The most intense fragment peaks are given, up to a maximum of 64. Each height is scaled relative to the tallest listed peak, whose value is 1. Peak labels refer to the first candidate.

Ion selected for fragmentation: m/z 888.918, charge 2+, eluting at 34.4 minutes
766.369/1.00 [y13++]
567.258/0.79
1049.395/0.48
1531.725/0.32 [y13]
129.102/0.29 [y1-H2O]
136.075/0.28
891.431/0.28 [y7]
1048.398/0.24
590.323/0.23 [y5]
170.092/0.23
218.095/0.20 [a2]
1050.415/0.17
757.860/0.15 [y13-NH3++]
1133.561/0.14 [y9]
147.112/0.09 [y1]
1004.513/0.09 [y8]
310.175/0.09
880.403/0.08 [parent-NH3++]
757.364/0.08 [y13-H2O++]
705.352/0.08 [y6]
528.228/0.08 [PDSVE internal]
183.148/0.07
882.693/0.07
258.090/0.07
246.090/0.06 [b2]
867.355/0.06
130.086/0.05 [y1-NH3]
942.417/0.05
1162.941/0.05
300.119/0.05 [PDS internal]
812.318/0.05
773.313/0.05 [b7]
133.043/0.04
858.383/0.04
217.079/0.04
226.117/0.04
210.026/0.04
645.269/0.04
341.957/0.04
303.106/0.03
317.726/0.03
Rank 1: NMPDSVEIWDSKNNK [0.99]
Formula: C75H117N21O27S | Calculated monoisotopic mass: 1775.8148 Da | Share of listed intensity explained: 52% | Backbone bonds with an ion: 7 of 14 | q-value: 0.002 | Precursor neutral mass: 1775.821 Da

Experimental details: Venom (10 µg) reduced, alkylated, digested with trypsin/Glu-C/chymotrypsin at high and low ratios (MELD), pooled; nanoLC (HSS T3 C18) on Q Exactive Plus, positive mode, Top12 DDA. Sample conditions: organism: Tityus metuendus; material: crude soluble venom; extract: multi-enzymatic limited digestion (trypsin, Glu-C, chymotrypsin); method: nanoLC-MS/MS, Q Exactive Plus, positive mode, DDA Top12. The technique used to fragment the peptides was HCD.